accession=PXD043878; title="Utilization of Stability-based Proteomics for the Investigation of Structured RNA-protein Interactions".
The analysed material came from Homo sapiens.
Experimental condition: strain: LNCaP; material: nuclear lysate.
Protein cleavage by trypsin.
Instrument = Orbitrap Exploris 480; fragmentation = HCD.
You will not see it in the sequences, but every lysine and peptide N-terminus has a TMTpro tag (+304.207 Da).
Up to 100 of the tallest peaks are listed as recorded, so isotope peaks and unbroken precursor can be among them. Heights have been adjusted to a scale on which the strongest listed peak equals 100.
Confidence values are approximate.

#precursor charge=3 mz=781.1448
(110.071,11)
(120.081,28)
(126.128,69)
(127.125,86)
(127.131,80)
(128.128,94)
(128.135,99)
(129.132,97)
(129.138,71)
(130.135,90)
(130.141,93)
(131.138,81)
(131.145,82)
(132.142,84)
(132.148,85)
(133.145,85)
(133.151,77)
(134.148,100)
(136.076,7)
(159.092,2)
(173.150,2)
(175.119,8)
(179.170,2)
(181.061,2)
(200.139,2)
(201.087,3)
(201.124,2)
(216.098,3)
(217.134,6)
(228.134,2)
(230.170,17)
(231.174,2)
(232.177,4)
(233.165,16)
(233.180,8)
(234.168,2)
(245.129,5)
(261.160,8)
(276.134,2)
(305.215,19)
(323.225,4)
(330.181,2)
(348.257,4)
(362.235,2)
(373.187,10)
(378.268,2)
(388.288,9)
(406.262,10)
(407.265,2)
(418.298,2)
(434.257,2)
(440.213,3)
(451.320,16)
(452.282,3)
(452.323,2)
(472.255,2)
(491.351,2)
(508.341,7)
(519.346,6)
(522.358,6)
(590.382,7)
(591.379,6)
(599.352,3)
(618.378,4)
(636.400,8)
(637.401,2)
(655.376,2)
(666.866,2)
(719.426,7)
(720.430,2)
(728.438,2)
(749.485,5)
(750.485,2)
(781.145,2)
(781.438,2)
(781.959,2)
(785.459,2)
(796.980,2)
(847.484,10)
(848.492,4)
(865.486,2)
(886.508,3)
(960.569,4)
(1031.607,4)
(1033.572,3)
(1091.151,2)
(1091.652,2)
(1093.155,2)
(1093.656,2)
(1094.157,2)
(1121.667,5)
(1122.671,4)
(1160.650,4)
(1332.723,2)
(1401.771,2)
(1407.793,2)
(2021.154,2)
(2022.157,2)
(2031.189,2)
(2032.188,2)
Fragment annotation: 451.320 = y(1), 522.358 = y(2), 636.400 = y(3), 749.485 = y(4), 406.262 = b(1), 519.346 = b(2), 590.382 = b(3), 719.426 = b(4), 847.484 = b(5), 960.569 = b(6), 1031.607 = b(7), 1160.650 = b(8), 796.980 = b(9)++, 378.268 = a(1), 491.351 = a(2), 781.145 = p+++, 305.215 = cleaved tag, 126.128 = tag reporter, 127.125 = tag reporter, 127.131 = tag reporter, 128.128 = tag reporter, 128.135 = tag reporter, 129.132 = tag reporter, 129.138 = tag reporter, 130.135 = tag reporter, 130.141 = tag reporter, 131.138 = tag reporter, 131.145 = tag reporter, 132.142 = tag reporter, 132.148 = tag reporter, 133.145 = tag reporter, 133.151 = tag reporter, 134.148 = tag reporter, 407.265 = b(1) isotope, 452.323 = y(1) isotope, 637.401 = y(3) isotope, 720.430 = b(4) isotope, 750.485 = y(4) isotope, 848.492 = b(5) isotope
Candidate peptides:
#1 TIAEQLAEKINAK 99%
Precursor error: -3.1 ppm
Cleavages seen: 12 of 12
Protein match: Probable ATP-dependent RNA helicase DDX46 (DDX46, Q7L014)
Residues: 895-907
Organism: Homo sapiens
Observed mass: 2340.413 Da
Order not fixed by the main ion series: none